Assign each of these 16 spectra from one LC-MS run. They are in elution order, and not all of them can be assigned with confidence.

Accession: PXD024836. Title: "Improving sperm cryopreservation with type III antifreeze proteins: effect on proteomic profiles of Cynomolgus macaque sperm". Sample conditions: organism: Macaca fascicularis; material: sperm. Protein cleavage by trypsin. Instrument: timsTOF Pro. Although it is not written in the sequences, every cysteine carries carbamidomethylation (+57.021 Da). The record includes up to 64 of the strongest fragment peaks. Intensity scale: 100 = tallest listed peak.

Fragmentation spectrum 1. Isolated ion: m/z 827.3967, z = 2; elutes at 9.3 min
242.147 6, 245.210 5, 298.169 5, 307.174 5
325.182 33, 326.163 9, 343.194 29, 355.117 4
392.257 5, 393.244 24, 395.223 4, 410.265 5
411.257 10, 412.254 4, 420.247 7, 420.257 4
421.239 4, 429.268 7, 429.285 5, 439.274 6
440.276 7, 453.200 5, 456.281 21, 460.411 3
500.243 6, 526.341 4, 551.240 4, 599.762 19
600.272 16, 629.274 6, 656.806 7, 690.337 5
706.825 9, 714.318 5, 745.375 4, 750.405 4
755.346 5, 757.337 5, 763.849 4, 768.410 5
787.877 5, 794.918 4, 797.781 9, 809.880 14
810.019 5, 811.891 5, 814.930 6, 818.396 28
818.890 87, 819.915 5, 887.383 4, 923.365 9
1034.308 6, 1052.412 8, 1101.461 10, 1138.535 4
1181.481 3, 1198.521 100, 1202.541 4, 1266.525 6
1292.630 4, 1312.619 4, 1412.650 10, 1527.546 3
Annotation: 1198.52: y10 | 818.89: parent-17^2 | 325.18: b3-18 | 343.19: b3 | 818.40: parent-18^2 | 456.28: b4 | 599.76: y10^2 | 1101.46: y9 | 1412.65: y12 | 326.16: b3-17 | 706.83: y12^2 | 629.27: y5 | 500.24: y4 | 242.15: b2 | 757.34: y6 | 768.41: b7 | 551.24: y9^2 | 750.41: b7-18 | 1181.48: y10-17
Proposed peptides: {"QITIPSQEQEHSQ(deam)K": 0.95}
Formula: C69H112N20O27

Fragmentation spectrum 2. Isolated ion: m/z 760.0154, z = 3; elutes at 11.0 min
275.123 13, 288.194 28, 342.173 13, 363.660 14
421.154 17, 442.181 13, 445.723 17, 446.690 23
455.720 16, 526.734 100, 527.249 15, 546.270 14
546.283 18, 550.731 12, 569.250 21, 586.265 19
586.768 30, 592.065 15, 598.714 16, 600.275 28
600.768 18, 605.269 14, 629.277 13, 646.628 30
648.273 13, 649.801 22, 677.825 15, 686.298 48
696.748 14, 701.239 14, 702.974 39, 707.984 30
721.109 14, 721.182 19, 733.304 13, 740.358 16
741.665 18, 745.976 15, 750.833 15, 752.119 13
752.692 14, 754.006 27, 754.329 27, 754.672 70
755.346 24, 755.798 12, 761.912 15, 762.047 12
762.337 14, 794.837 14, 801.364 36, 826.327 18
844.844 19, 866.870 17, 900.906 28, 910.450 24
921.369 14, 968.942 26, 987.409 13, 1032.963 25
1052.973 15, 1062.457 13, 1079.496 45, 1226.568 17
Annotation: 526.73: b10^2 | 1079.50: y9 | 801.36: b8 | 707.98: y18^3 | 600.28: b11^2 | 754.01: parent-18^3 | 754.33: parent-17^3 | 968.94: y16^2 | 1032.96: y17^2 | 546.28: y4 | 866.87: b16^2 | 445.72: y7-18^2 | 1226.57: y10 | 1052.97: y18-17^2 | 605.27: y10-17^2 | 1062.46: y9-17 | 342.17: b4 | 987.41: b18-17^2
Proposed peptides: {"GVGQHHNAHNFGNQSFEELR": 0.65}

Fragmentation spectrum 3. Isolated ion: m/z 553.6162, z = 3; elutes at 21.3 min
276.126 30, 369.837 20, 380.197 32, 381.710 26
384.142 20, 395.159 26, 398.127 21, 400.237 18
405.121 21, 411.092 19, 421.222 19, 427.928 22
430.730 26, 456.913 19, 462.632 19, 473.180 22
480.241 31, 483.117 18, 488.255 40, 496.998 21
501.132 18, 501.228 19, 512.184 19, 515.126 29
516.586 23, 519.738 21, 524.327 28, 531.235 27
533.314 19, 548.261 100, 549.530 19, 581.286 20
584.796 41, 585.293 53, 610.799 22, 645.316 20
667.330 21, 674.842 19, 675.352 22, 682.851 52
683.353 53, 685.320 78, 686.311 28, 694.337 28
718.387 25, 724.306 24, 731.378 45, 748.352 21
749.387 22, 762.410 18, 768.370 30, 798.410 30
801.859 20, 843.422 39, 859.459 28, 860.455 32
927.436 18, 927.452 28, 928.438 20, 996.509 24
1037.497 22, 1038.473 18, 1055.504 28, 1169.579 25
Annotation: nothing assigned
Proposed peptides: unknown

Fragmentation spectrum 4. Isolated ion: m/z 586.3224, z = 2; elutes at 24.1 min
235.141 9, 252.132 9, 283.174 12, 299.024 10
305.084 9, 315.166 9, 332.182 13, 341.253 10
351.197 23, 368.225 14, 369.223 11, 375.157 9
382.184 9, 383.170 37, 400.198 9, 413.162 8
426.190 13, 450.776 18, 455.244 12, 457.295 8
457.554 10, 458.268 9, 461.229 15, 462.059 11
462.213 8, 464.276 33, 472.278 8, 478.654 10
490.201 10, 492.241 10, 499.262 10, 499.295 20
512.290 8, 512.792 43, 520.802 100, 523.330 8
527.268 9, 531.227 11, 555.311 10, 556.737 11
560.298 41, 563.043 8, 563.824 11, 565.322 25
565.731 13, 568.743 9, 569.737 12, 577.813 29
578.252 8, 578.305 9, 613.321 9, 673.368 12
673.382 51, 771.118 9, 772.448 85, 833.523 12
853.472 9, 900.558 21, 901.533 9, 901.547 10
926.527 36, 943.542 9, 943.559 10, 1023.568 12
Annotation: nothing assigned
Proposed peptides: unknown

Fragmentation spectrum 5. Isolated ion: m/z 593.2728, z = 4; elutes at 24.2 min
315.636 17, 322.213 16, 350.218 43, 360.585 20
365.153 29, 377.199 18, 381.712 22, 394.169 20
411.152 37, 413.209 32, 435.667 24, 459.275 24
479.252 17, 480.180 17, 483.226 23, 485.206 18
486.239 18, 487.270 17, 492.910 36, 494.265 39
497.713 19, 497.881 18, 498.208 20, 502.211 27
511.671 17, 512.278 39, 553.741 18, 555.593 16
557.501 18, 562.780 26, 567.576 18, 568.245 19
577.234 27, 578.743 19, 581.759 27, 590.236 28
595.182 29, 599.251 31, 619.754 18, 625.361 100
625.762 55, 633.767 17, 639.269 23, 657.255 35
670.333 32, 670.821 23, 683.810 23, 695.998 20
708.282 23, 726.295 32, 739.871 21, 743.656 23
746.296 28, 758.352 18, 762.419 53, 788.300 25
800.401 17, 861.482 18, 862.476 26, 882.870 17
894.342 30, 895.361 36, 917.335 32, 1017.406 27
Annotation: 625.36: y5 | 762.42: y6 | 512.28: y4 | 494.27: y4-18 | 411.15: b4 | 492.91: y12^3 | 413.21: y3 | 670.33: y11^2 | 894.34: b9 | 746.30: b14-18^2 | 708.28: b7 | 381.71: y6^2 | 485.21: int. EHFA | 861.48: y7 | 487.27: int. HIVH | 479.25: int. EVHI | 480.18: b5
Proposed peptides: {"GSEHS(-h2o)LDGEHFAMEVHIVHEK": 0.15, "GSEHSLDGE(-h2o)HFAMEVHIVHEK": 0.10, "GSEHSLD(-h2o)GEHFAMEVHIVHEK": 0.05}
Positional isomers that this scan does not fully resolve.

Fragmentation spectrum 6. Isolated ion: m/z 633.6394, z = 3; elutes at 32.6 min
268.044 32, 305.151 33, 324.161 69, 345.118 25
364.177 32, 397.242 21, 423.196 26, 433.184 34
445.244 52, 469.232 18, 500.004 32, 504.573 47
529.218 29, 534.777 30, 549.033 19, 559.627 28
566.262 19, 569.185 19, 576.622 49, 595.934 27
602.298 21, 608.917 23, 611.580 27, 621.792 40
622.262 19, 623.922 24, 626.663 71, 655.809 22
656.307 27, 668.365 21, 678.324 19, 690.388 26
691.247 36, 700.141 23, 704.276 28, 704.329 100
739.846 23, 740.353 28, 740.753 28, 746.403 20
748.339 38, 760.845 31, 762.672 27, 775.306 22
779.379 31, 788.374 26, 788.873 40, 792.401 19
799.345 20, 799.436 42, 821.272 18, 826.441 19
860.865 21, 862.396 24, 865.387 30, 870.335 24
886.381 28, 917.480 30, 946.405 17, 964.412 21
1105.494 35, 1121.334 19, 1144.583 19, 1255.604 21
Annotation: 704.33: y12^2 | 324.16: b3 | 799.44: b8 | 788.87: y14^2 M+1 | 779.38: y14-18^2 | 740.35: y13^2 M+1 | 656.31: y11^2 M+1 | 788.37: y14^2 | 739.85: y13^2 | 655.81: y11^2
Proposed peptides: {"SVHPAPPLHESMALEHF": 0.65}

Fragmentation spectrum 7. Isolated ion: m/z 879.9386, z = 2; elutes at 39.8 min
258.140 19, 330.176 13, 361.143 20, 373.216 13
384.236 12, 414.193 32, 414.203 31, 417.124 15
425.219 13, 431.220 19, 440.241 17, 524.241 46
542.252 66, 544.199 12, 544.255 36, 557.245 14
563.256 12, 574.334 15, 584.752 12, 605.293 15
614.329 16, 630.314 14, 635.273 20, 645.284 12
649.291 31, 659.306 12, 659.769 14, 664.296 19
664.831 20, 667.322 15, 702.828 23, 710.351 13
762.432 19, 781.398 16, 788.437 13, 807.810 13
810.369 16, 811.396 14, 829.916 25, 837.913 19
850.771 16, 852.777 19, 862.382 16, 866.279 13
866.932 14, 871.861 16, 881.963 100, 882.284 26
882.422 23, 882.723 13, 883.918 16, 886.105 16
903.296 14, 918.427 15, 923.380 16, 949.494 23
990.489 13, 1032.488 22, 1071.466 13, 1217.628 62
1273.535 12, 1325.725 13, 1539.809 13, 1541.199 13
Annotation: 542.25: b5 | 1217.63: y12 | 524.24: b5-18 | 414.20: b4 | 882.42: b9 | 664.83: y13-17^2 | 258.14: y2-17 | 762.43: y7 | 811.40: b8 | 710.35: b7
Proposed peptides: {"TPQSQPATADSTVTVQK": 0.75}

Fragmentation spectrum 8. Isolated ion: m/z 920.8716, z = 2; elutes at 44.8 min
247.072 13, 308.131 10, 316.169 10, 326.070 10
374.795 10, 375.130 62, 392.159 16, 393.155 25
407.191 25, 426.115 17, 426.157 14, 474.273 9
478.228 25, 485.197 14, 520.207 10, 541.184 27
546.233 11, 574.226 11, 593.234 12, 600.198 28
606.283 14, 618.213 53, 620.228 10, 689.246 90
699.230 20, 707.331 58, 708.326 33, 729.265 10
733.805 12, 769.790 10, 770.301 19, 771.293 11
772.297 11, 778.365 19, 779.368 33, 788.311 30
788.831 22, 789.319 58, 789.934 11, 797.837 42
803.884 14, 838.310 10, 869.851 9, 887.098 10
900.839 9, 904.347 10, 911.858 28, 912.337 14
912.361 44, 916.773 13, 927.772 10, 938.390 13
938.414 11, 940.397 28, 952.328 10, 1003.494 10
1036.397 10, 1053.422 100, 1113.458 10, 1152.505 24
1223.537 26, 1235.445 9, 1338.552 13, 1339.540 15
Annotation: 1053.42: y9 | 689.25: b6 | 375.13: b3 | 789.32: y14-17^2 | 707.33: y6 | 618.21: b5 | 912.36: parent-17^2 | 797.84: y14^2 | 788.31: b7 | 911.86: parent-18^2 | 600.20: b5-18 | 1223.54: y11 | 407.19: y3 | 478.23: y4 | 1152.51: y10 | 788.83: y14-18^2 | 770.30: b7-18 | 778.37: y7 | 606.28: y5 | 247.07: b2 | 1338.55: y12 | 938.39: y8 | 733.81: y13^2 | 772.30: b7-17 M+1 | 771.29: b7-17 | 1036.40: y9-17 | 1235.45: b11
Proposed peptides: {"DMQQDAVDCATQAMEK": 0.99}
Formula: C71H117N21O30S3

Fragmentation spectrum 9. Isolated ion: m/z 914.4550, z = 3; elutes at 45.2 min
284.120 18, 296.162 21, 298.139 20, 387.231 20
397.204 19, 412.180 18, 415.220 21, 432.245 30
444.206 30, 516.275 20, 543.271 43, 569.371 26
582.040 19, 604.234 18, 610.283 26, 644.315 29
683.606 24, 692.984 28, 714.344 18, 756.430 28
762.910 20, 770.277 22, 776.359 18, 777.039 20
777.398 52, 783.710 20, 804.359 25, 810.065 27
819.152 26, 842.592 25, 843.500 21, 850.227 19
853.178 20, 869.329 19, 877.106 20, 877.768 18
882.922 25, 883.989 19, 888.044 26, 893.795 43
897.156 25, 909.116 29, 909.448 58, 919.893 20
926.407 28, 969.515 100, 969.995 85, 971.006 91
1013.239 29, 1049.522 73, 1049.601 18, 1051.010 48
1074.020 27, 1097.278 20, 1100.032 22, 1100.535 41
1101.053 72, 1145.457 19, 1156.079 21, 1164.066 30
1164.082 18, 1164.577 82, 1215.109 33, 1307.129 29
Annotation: 969.52: y18^2 | 1049.52: y19^2 | 543.27: b5 | 1100.54: y20^2 M+1 | 644.32: b6 | 569.37: y5 | 804.36: b7 | 1100.03: y20^2 | 415.22: b4 | 298.14: b3-18 | 1145.46: b10 | 397.20: b4-18 | 776.36: a7 | 1164.08: y21^2
Proposed peptides: {"ISN(deam)VQTCPDESSSTLRPPTTLPALR": 0.85}
Formula: C115H193N33O42S

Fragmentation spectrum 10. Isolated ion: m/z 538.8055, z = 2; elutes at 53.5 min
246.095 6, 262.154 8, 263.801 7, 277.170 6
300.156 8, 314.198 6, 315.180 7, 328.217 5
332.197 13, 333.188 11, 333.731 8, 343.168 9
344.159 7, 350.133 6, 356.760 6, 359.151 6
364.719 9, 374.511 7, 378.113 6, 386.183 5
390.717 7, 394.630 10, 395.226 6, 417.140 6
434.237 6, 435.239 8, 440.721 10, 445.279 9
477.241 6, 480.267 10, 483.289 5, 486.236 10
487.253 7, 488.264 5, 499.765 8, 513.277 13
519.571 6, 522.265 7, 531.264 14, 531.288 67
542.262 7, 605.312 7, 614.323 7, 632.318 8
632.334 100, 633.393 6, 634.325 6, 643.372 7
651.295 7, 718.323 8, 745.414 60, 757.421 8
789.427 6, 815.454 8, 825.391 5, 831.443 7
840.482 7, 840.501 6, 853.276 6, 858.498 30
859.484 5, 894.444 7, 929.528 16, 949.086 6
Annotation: 632.33: y5 | 531.29: y4 | 745.41: y6 | 858.50: y7 | 929.53: y8 | 513.28: y4-18 | 332.20: b3 | 333.19: y2 | 445.28: b4 | 643.37: b6 | 315.18: y2-18 | 614.32: y5-18 | 840.50: y7-18 | 434.24: y3 | 328.22: int. LLT
Proposed peptides: {"FALLTPTWK": 0.99}
Formula: C54H81N11O12

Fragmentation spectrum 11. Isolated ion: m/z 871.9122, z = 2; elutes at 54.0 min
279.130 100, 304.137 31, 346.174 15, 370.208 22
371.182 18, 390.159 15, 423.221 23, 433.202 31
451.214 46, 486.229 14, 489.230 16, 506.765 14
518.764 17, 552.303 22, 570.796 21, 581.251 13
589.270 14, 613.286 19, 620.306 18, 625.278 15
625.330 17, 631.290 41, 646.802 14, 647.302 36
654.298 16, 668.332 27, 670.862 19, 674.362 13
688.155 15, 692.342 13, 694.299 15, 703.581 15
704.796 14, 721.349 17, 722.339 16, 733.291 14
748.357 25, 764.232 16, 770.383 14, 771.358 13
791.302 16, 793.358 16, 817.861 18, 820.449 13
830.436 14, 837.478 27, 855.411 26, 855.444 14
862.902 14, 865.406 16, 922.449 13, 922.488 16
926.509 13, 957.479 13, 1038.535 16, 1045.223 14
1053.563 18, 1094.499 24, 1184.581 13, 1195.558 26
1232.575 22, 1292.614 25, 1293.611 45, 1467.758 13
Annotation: 451.21: b4 | 433.20: b4-18 | 1195.56: y11 | 1292.61: y12 | 1094.50: y10 | 423.22: a4 | 922.49: y8 | 646.80: y12^2 | 589.27: y11-18^2 | 862.90: parent-18^2 | 674.36: y6
Proposed peptides: {"TTTFPTGDFTPEIGMK": 0.70}

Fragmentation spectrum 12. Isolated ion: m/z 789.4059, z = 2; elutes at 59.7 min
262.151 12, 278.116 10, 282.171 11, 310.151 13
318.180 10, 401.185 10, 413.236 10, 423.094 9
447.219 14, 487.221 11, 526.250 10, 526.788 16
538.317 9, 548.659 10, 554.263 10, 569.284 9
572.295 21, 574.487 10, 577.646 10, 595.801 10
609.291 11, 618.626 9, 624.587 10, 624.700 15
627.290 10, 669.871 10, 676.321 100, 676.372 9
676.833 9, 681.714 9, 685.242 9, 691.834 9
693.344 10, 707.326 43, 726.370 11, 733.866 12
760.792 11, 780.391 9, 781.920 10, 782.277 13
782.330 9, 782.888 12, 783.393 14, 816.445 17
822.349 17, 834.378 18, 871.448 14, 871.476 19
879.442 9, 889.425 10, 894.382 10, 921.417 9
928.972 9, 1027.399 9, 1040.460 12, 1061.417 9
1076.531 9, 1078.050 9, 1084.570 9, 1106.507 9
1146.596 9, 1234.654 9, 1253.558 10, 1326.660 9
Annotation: 676.32: y12^2 | 707.33: y6 | 871.48: b8 | 822.35: y7 | 1040.46: y9 | 780.39: parent-18^2
Proposed peptides: {"LLPLTFADPADYNK": 0.80}

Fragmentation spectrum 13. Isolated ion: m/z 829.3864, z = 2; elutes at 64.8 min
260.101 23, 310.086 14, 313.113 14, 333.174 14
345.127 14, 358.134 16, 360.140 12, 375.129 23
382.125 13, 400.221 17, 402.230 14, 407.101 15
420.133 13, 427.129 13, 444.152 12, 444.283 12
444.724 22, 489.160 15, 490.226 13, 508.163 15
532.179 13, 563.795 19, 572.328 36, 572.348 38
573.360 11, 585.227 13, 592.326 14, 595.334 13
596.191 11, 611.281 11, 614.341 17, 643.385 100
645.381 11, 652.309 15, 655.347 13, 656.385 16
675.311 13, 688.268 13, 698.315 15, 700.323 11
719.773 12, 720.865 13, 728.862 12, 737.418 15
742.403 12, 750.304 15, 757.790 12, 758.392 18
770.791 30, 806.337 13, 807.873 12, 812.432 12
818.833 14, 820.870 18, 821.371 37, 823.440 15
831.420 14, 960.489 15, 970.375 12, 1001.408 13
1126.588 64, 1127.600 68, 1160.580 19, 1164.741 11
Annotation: nothing assigned
Proposed peptides: no reliable match

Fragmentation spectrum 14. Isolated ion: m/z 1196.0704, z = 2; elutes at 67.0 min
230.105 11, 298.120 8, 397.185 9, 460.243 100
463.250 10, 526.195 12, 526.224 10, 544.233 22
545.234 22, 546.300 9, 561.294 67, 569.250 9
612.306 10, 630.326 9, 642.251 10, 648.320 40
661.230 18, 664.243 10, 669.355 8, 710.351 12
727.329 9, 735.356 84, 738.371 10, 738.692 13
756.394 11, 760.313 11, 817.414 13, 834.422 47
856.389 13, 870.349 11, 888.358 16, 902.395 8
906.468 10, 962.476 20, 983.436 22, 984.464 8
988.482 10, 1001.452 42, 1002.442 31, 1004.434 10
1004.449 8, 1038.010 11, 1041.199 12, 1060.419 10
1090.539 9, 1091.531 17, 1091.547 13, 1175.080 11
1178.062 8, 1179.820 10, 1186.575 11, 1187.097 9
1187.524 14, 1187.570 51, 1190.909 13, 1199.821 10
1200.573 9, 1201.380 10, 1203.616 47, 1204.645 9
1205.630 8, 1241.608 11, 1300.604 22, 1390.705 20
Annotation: 460.24: y4 | 735.36: y7 | 561.29: y5 | 834.42: y8 | 1203.62: y11 | 1001.45: b8 | 648.32: y6 | 545.23: b4 M+1 | 1300.60: b10 | 544.23: b4 | 983.44: b8-18 | 962.48: y9 | 888.36: b7 | 1187.52: b9 | 1091.55: y10 M+1 | 870.35: b7-18 | 1038.01: y18^2 | 1186.58: parent-18^2 | 760.31: b6 | 526.22: b4-18 | 988.48: y17^2 | 397.19: b3-18 | 1090.54: y10 | 298.12: b2-18
Proposed peptides: {"EWVEDTQLWIQQVSSTPSTR picked at isotope +1": 0.90}
Formula: C105H160N28O36

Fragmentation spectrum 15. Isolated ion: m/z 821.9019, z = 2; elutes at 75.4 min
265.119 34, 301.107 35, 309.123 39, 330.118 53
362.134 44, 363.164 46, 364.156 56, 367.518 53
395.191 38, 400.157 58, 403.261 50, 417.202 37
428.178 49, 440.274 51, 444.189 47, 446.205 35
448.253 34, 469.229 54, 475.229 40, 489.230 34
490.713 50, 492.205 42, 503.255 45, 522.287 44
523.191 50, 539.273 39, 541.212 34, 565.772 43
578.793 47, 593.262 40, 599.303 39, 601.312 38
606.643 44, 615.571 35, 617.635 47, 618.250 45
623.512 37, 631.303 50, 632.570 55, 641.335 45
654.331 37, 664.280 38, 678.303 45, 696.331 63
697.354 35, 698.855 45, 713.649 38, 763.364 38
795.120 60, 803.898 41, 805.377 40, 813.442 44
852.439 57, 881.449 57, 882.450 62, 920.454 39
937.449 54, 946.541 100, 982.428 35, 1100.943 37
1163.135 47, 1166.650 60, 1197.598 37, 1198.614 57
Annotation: 937.45: b10 | 492.21: b5-18 | 593.26: y5 | 395.19: b4 | 763.36: y7 | 1197.60: b12 | 301.11: y3-17
Proposed peptides: {"EPAPDSGLLGLFQGQN": 0.65}

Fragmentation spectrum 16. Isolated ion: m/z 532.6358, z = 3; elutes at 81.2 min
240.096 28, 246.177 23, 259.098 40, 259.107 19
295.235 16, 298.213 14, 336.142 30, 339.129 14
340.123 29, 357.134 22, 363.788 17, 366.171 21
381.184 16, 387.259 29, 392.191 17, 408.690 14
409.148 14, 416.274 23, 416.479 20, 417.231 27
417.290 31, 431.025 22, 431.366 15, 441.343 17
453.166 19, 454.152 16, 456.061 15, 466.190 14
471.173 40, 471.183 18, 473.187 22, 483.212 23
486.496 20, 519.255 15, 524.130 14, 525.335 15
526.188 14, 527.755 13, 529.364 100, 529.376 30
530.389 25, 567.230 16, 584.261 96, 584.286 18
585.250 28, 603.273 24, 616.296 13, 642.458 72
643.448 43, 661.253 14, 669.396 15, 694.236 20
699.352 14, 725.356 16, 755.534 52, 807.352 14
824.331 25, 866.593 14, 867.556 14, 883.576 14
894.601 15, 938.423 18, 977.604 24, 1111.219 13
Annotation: 584.26: b6 | 642.46: y6 | 755.53: y7 | 529.38: y5 | 824.33: b8-17 | 246.18: y2 | 357.13: b4 | 453.17: b5-18 | 471.18: b5 | 454.15: b5-17 | 567.23: b6-17 | 883.58: y8 | 339.13: b4-18 | 298.21: int. LLA
Proposed peptides: {"(pyro)-ETSGNLEQLLLAVVK": 0.75}